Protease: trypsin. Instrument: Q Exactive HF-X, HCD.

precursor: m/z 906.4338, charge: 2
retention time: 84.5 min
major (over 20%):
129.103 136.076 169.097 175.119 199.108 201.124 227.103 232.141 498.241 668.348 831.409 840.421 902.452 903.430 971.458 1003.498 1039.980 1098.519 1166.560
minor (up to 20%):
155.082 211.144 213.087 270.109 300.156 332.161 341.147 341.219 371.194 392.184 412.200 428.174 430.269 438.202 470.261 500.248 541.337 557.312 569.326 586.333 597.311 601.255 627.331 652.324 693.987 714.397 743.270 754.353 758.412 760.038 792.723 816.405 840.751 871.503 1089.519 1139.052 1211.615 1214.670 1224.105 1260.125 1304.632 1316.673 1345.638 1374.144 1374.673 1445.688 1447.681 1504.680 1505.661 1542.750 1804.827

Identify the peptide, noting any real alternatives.
GPDPAYIYDEFLQQR
Confidence: 0.99

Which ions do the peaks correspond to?
175.119  y1
1098.519  y8
1211.615  y9
1374.673  y10
1445.688  y11
1542.750  y12
155.082  b2
270.109  b3
438.202  b5
601.255  b6
597.311  y9-H2O++
332.161  PAY internal
392.184  IYD internal
136.076  imm(Y)

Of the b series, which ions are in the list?
b2, b3, b5 and b6.

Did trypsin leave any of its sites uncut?
No missed cleavages.

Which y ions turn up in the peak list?
y1, y8, y9, y10, y11 and y12.